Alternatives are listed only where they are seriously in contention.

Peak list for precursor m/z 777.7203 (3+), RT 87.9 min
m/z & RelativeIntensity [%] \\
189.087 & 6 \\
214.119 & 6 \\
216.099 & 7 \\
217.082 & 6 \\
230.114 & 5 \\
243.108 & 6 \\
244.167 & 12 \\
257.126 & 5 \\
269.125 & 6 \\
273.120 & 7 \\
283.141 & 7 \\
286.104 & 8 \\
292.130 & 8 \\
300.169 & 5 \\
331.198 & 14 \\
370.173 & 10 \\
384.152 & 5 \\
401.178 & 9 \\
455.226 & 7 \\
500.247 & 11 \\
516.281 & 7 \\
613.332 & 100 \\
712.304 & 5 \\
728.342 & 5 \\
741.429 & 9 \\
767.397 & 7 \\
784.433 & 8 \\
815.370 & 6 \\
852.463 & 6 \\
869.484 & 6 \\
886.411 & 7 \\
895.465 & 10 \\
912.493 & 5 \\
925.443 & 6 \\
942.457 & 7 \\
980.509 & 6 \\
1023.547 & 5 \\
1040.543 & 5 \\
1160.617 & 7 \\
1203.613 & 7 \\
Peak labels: nothing assigned
Candidates: no peptide assigned
Measured neutral mass: 2330.139 Da

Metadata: Proteins were cut into peptides with trypsin. Setup: Q Exactive HF, HCD.